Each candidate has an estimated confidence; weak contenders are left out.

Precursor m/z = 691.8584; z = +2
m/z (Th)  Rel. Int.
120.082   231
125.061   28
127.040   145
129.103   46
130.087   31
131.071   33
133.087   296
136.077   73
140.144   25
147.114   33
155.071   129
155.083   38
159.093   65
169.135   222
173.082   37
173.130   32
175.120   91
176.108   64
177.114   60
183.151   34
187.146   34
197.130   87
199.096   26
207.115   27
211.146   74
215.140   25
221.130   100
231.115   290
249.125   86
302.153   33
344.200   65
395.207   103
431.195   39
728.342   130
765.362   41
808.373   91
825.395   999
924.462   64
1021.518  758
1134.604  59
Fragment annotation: 825.395 -> y7 | 1021.518 -> y9 | 231.115 -> b2-H2O | 120.082 -> F immonium | 169.135 -> PV-CO internal | 728.342 -> y6 | 395.207 -> y3 | 221.130 -> a2 | 808.373 -> y7-NH3 | 175.120 -> y1 | 197.130 -> PV internal | 249.125 -> b2 | 211.146 -> LP internal | 136.077 -> Y immonium | 344.200 -> b3-H2O | 924.462 -> y8 | 1134.604 -> y10 | 431.195 -> PGFE internal | 155.083 -> PG internal | 187.146 -> TL-CO internal | 183.151 -> LP-CO internal | 302.153 -> PGF internal | 215.140 -> TL internal
Top candidate: FTLPVPGFEGYR - 0.99
Elemental formula: C67H95N15O17; Calculated monoisotopic mass: 1381.7030 Da; Error: -0.6 ppm; Protein: Nuclear factor of activated T-cells, cytoplasmic 2 (NFATC2, Q13469); Residues: 151-162; Taxon: Homo sapiens; Precursor neutral mass: 1381.702 Da

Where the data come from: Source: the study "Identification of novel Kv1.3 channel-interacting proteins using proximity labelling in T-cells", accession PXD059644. Species of origin: Homo sapiens. Recorded for this sample: strain: Jurkat clone E6-1; material: cells; medium: RPMI-1640 with 10% FBS. The digest was prepared with trypsin. Acquired on Q Exactive. The software merged each recognised isotope cluster into one peak at charge 1.